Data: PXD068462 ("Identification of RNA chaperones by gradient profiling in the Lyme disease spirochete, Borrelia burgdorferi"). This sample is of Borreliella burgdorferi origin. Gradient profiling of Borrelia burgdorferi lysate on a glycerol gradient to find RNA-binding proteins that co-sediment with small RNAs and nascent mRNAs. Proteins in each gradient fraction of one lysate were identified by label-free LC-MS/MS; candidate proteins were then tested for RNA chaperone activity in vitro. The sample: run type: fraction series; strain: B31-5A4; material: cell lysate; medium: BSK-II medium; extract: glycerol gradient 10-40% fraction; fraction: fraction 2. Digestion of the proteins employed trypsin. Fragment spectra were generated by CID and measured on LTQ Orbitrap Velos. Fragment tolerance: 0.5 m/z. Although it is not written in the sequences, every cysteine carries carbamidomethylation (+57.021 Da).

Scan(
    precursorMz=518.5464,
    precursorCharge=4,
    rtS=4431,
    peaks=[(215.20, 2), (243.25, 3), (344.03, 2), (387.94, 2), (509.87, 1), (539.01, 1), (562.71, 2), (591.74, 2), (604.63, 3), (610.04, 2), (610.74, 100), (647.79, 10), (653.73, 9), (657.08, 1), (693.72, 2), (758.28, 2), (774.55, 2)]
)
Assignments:
758.28 y13^2
610.74 y17^3
653.73 y18^3 +E
215.20 a2
647.79 y18-H2O^3 or y18-NH3^3
What it could be:
1) LEGSAVEITKLDEIKNALK (weak)
2) LEGSAVEITKLDELKNALK (weak)
Neutral mass: 2070.156 Da